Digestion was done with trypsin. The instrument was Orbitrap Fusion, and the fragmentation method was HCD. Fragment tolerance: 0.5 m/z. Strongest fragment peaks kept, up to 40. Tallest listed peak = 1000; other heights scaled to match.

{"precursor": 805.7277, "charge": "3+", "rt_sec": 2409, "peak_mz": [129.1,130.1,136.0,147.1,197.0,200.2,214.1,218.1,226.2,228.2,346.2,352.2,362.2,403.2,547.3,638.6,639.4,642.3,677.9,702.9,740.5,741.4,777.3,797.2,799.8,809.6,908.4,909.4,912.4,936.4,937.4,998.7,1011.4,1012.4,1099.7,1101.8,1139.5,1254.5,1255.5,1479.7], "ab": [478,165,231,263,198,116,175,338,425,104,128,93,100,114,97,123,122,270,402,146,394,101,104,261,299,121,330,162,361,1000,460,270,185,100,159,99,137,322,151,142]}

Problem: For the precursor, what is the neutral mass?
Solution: The m/z less the proton mass (1.00728), all multiplied by 3, is 2414.161 Da.

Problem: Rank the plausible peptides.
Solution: {"GRPVTMYMPKDQVDSYSLEAK": "99%"}

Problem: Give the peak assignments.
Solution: y1-H2O = 129.1 | imm(Y) = 136.0 | y1 = 147.1 | b2-NH3 = 197.0 | y2-H2O = 200.2 | b2 = 214.1 | y2 = 218.1 | b7^2 = 403.2 | y5 = 547.3 | b11^2 = 638.6 | b6 = 642.3 | b12^2 = 702.9 | y13^2 = 740.5 | a7 = 777.3 | prec-H2O^3 = 799.8 | b14^2 = 809.6 | a8 = 908.4 | y8 = 912.4 | b8 = 936.4 | b8 iso1 = 937.4 | y9 = 1011.4 | y9 iso1 = 1012.4 | b19^2 = 1099.7 | y19^2 = 1101.8 | y10 = 1139.5 | y11 = 1254.5 | y11 iso1 = 1255.5 | y13 = 1479.7

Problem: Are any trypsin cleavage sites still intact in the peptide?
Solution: Missed cleavages: 1; C-terminal to K10.

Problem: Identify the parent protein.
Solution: Echinoderm microtubule-associated protein-like 1 (Eml1, Q05BC3), residues 192 to 212.